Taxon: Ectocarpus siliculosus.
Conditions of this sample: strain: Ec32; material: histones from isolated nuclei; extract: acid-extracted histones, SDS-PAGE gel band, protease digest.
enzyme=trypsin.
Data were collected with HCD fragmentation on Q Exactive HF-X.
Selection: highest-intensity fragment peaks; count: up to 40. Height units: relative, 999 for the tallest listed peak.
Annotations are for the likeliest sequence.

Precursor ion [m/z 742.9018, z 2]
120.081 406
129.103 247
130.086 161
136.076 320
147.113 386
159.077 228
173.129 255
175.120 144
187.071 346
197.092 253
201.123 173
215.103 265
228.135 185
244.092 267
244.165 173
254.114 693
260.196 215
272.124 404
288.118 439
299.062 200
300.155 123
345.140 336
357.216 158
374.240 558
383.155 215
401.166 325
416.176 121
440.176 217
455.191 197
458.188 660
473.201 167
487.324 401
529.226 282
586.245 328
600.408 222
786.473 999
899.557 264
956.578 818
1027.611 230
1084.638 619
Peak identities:
147.113	y1 +K
260.196	y2 +L
374.240	y3 +N
487.324	y4 +L
600.408	y5 +I
786.473	y7 +GE
899.557	y8 +L
956.578	y9 +G
1027.611	y10 +A
1084.638	y11 +G
215.103	b2 +(+42.01)-AT
272.124	b3 +G
401.166	b4 +E
458.188	b5 +G
529.226	b6 +A
586.245	b7 +G
129.103	y1-H2O
130.086	y1-NH3
357.216	y3-NH3
197.092	b2-H2O
254.114	b3-H2O
383.155	b4-H2O
440.176	b5-H2O
159.077	int. TG
187.071	int. GE
228.135	int. LN
244.092	int. GEG
288.118	int. TGE
300.155	int. LGE
345.140	int. TGEG
Sequences that fit:
#1 (+42.01)-ATGEGAGLGEILNLK - 0.99
Theoretical neutral mass: 1483.7882 Da
Matched intensity: 83%
Bond coverage: 12 of 14
From protein: Transmembrane protein (Esi_0294_0033, D7FVL0)
Species: Ectocarpus siliculosus
Residues whose order the peaks leave open: A1-T2, G9-E10